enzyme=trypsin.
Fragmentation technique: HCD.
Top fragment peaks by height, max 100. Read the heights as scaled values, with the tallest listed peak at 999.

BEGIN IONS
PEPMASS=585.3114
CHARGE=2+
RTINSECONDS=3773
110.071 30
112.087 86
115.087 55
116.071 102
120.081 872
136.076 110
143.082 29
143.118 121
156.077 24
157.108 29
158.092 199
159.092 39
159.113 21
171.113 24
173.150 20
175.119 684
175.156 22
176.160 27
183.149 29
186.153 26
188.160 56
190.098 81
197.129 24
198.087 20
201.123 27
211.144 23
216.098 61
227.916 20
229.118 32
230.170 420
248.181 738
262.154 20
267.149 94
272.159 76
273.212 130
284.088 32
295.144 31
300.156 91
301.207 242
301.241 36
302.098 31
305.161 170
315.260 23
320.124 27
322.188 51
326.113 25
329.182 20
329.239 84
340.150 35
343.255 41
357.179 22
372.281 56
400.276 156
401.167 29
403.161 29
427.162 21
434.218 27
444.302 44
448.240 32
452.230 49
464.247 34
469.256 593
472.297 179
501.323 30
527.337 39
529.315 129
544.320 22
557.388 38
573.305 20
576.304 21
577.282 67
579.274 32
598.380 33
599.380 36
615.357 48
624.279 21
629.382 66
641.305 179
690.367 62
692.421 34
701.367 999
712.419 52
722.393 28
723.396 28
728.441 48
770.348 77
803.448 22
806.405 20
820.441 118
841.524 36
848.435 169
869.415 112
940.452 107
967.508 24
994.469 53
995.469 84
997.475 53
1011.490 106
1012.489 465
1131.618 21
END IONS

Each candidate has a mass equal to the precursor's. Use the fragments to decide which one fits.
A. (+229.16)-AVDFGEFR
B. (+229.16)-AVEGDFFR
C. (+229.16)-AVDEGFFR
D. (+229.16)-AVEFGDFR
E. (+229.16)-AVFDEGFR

(B)

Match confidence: 0.99
Peak labels: 175.12 y(1), 322.19 y(2), 469.26 y(3), 641.31 y(5), 770.35 y(6), 869.42 y(7), 301.21 b(1), 400.28 b(2), 529.32 b(3), 701.37 b(5), 848.44 b(6), 157.11 y(1)-H2O, 158.09 y(1)-NH3, 305.16 y(2)-NH3, 452.23 y(3)-NH3, 624.28 y(5)-NH3, 273.21 a(1), 372.28 a(2), 501.32 a(3), 820.44 a(6), 576.30 precursor-H2O^2+, 201.12 int(VE-CO), 229.12 int(VE), 267.15 int(FF-CO), 284.09 int(EGD-H2O), 295.14 int(FF), 302.10 int(EGD), 320.12 int(GDF), 401.17 int(VEGD), 112.09 imm. R-NH3, 120.08 imm. F, 230.17 intact tag